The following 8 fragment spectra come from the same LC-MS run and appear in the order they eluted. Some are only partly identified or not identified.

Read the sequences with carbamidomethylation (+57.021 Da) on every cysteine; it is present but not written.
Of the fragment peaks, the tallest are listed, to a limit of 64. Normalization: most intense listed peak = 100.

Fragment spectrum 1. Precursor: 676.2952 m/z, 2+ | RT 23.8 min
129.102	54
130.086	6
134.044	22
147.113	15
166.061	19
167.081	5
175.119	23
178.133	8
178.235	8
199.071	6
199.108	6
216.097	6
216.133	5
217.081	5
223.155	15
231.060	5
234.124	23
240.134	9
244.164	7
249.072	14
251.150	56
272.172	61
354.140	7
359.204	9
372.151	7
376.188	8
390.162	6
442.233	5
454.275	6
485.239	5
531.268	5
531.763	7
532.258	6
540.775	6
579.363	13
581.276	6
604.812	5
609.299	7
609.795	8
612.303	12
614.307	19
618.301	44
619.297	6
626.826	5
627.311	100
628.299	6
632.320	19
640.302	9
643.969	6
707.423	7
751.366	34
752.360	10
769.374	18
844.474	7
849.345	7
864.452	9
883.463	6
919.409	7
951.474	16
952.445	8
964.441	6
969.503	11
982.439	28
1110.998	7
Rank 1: SSQSLHCLS[+79.9663]PR, 0.99
Peak labels: y1 (175.119); y2 (272.172); b4-H2O (372.151); y6-H3PO4++ (376.188); b4 (390.162); y4-H3PO4 (454.275); b5-H2O (485.239); y5-H3PO4 (614.307); parent-H3PO4++ (627.311); b6 (640.302); y6-H3PO4 (751.366); y6 (849.345); y7-H3PO4 (864.452); y8-H3PO4 (951.474); b9-H3PO4 (982.439)

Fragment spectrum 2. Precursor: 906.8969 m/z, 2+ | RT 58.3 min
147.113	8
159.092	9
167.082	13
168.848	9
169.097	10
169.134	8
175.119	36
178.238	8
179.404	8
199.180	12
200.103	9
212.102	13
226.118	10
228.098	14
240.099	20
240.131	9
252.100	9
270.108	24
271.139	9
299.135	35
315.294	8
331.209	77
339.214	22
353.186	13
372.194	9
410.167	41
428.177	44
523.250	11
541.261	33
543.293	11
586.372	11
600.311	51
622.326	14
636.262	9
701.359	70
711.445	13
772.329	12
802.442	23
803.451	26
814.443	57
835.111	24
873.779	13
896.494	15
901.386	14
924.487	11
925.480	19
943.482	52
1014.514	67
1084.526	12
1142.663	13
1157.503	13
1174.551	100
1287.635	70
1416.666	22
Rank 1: TGS[+79.9663]AELCAEITGPDGVR, 0.60 / T[+79.9663]GSAELCAEITGPDGVR, 0.35
Too few site-determining ions to place the modification firmly.
Peak labels, taking the likeliest candidate: y1 (175.119); b3-H3PO4 (228.098); int(GPD) (270.108); b4-H3PO4 (299.135); y3 (331.209); b5-H3PO4 (428.177); b6-H3PO4 (541.261); y5 (543.293); y6 (600.311); y7 (701.359); b8-H3PO4 (772.329); y8 (814.443); y9-H2O (925.480); y9 (943.482); y10 (1014.514); y11 (1174.551); y12 (1287.635); y13 (1416.666)

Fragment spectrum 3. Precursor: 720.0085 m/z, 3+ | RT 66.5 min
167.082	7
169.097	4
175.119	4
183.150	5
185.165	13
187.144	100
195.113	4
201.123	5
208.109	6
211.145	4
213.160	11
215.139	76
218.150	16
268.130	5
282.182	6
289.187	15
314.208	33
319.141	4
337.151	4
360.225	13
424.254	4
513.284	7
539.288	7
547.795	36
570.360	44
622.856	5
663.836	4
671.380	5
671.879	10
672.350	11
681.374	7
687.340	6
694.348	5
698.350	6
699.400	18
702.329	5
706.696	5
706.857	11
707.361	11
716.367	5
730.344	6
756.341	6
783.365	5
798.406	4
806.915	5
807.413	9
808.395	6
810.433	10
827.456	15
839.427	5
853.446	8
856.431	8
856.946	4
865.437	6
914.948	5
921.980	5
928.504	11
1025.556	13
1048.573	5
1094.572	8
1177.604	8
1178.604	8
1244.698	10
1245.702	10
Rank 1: TLVLSSS[+79.9663]PTS[+79.9663]PTQEPLAAAK, 0.85
Peak labels: int(PL-CO) (183.150); int(LV-CO) (185.165); a2 (187.144); y2-NH3 (201.123); int(PL) (211.145); int(LV) (213.160); b2 (215.139); y2 (218.150); int(PLA) (282.182); y3 (289.187); b3 (314.208); y4 (360.225); int(PLAAA) (424.254); y10++ (513.284); y11-H3PO4++ (547.795); y6 (570.360); parent-H3PO4+++ (687.340); y7 (699.400); y14-H3PO4++ (730.344); y8-NH3 (810.433); y8 (827.456); y9 (928.504); y10 (1025.556); y11-H3PO4 (1094.572)

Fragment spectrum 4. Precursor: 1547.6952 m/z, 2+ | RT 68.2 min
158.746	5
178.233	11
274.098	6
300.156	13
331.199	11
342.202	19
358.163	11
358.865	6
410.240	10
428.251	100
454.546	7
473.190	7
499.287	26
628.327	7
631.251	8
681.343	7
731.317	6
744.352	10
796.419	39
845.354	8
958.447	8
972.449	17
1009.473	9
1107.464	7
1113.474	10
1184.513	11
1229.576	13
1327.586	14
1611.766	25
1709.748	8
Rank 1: LIDLEDSADVGEQPGEVGYSGS[+79.9663]PAEAPPSK, 0.70 / LIDLEDSADVGEQPGEVGYS[+79.9663]GSPAEAPPSK, 0.15
Too few site-determining ions to place the modification firmly.
Peak labels, taking the likeliest candidate: y3 (331.199); b3 (342.202); int(DLE) (358.163); y4-H2O (410.240); y4 (428.251); int(DLED) (473.190); y5 (499.287); y6 (628.327); b6-H2O (681.343); y8 (796.419); b9 (972.449); y11 (1107.464); y13-H3PO4 (1229.576); y17-H3PO4 (1611.766); y17 (1709.748)

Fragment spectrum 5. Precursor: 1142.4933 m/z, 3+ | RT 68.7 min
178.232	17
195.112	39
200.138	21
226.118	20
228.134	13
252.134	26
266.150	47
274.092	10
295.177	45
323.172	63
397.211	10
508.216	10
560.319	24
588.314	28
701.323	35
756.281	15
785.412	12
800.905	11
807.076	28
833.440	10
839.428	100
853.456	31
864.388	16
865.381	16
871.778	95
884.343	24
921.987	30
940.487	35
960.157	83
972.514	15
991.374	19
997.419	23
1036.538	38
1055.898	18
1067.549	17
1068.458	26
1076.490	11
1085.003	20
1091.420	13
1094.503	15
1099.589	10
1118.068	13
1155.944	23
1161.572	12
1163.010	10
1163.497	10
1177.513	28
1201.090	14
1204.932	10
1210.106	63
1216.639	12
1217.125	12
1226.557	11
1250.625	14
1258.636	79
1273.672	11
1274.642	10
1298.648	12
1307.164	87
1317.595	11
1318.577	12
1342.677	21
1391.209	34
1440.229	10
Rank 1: NLNNSNLFSPVNHDSEDLAS[+79.9663]PSEYPENGER, 0.50 / NLNNSNLFS[+79.9663]PVNHDSEDLASPSEYPENGER, 0.05
Too few site-determining ions to place the modification firmly.
Peak labels, taking the likeliest candidate: a2 (200.138); b2 (228.134); y6 (701.323); y7 (864.388); y10 (1177.513); y12-H3PO4 (1317.595)

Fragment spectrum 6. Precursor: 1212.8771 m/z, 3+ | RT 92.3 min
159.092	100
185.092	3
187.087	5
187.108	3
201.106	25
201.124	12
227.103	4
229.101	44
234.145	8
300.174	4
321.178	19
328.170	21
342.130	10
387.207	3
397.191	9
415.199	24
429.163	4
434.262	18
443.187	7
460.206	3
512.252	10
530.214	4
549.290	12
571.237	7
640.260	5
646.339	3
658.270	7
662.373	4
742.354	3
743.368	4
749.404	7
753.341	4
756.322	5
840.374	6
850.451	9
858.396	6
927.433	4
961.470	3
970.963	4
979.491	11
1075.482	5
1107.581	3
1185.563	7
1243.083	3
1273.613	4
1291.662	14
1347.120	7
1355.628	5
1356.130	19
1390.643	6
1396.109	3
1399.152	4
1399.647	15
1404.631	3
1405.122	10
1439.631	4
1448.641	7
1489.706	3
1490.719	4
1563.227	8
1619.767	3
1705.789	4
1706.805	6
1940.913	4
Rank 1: DLWPMVSPEDTQSLSFSEES[+79.9663]PSKETSLDISSK, 0.35 / DLWPMVSPEDTQS[+79.9663]LSFSEESPSKETSLDISSK, 0.20 / DLWPMVSPEDTQSLS[+79.9663]FSEESPSKETSLDISSK, 0.15 / DLWPMVSPEDTQSLSFS[+79.9663]EESPSKETSLDISSK, 0.10
Too few site-determining ions to place the modification firmly.
Peak labels, taking the likeliest candidate: imm(W) (159.092); int(SP) (185.092); int(VS) (187.108); int(PM-CO) (201.106); a2 (201.124); int(PE) (227.103); int(PM) (229.101); y2 (234.145); y3 (321.178); int(PMV) (328.170); int(PED) (342.130); a3 (387.207); b3-H2O (397.191); b3 (415.199); int(SPED) (429.163); y4 (434.262); b4 (512.252); y5 (549.290); int(PEDTQ) (571.237); y12++ (646.339); int(PEDTQS) (658.270); y6 (662.373); b6 (742.354); y7 (749.404); y8 (850.451); y9-H2O (961.470); y9 (979.491); y10 (1107.581); y12 (1291.662); y25-H3PO4++ (1355.628); y25-NH3++ (1396.109); y26-H3PO4++ (1399.152); y25++ (1404.631); y25++ isotope (1405.122); y26-NH3++ (1439.631); y16-H3PO4 (1705.789); y16-H3PO4 isotope (1706.805)

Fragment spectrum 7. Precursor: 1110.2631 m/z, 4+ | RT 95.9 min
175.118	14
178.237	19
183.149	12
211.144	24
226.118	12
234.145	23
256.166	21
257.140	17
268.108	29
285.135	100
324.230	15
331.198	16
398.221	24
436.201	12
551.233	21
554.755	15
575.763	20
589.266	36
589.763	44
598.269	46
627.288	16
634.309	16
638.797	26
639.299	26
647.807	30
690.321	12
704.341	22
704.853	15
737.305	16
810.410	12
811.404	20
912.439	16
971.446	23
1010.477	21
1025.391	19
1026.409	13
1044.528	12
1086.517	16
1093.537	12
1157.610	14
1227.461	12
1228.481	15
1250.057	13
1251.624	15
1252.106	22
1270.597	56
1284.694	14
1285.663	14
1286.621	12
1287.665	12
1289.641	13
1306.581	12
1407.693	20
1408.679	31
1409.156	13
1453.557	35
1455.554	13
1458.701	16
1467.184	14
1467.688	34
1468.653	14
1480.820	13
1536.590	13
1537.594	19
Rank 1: FHLNDLACHSVLPLLLTSSHHNALLT[+79.9663]PESDCQWDSDSK, 0.75 / FHLNDLACHSVLPLLLTS[+79.9663]SHHNALLTPESDCQWDSDSK, 0.05
Too few site-determining ions to place the modification firmly.
Peak labels, taking the likeliest candidate: int(LP-CO) (183.149); int(LP) (211.144); y2 (234.145); a2 (257.140); b2 (285.135); int(LPL) (324.230); b3 (398.221); y4 (436.201); y5 (551.233); b9++ (554.755); b10-H2O++ (589.266); b10-NH3++ (589.763); b10++ (598.269); b5 (627.288); b11-H2O++ (638.797); b11-NH3++ (639.299); b11++ (647.807); b12++ (704.341); y6 (737.305); b7 (811.404); b8 (971.446); y8 (1025.391); y10 (1227.461); b23++ (1289.641); b12 (1407.693); y12 (1453.557); y26-H3PO4++ (1467.184); y26-H3PO4++ isotope (1467.688); y13-H3PO4 (1536.590); y13-H3PO4 isotope (1537.594)

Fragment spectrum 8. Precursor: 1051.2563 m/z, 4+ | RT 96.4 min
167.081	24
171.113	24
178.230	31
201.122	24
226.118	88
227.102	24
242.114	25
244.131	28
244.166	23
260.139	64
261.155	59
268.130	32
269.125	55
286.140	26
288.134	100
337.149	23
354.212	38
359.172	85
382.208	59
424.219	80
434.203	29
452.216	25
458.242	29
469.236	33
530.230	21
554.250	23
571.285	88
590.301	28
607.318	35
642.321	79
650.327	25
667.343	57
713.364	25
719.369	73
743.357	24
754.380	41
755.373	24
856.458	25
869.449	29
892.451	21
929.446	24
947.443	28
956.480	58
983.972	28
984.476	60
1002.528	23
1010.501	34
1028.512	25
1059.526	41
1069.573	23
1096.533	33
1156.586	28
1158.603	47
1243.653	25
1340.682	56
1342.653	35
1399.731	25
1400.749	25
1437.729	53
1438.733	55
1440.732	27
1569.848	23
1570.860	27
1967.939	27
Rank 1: TWAVSSVDTVLSPTSPGNLPQPESFS[+79.9663]PPSSISNIAFYNK, 0.40 / TWAVSSVDTVLSPTSPGNLPQPES[+79.9663]FSPPSSISNIAFYNK, 0.20 / TWAVSSVDTVLS[+79.9663]PTSPGNLPQPESFSPPSSISNIAFYNK, 0.20 / TWAVSSVDTVLSPTS[+79.9663]PGNLPQPESFSPPSSISNIAFYNK, 0.05
Too few site-determining ions to place the modification firmly.
Peak labels, taking the likeliest candidate: int(AV) (171.113); int(TV) (201.122); int(PQ) (226.118); int(PE) (227.102); int(SPG) (242.114); y2-NH3 (244.131); a2 (260.139); y2 (261.155); int(SPT-H2O) (268.130); int(PGN) (269.125); int(SPT) (286.140); b2 (288.134); b3 (359.172); int(PGNL) (382.208); y3 (424.219); int(PQPE) (452.216); b4 (458.242); y4 (571.285); int(PGNLPQ) (607.318); y5 (642.321); b7-H2O (713.364); y13++ (719.369); y7 (869.449); b9-H2O (929.446); b9 (947.443); y8 (956.480); y18-H3PO4++ (983.972); y18-H3PO4++ isotope (984.476); b10-H2O (1028.512); y9 (1069.573); y20-H3PO4++ (1096.533); y10 (1156.586); y11 (1243.653); y12 (1340.682); y13 (1437.729); y13 isotope (1438.733)

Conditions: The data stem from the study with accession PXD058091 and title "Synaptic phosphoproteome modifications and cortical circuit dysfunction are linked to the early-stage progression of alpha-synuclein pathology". Derived from Mus musculus. Sample details: strain: C57; material: sensorimotor cortex homogenate; treatment: alpha-synuclein preformed fibrils; time: 3 months post-injection; extract: phosphopeptide enrichment (PolyMAC). enzyme=trypsin. The instrument was Orbitrap Fusion Lumos, and the fragmentation method was HCD.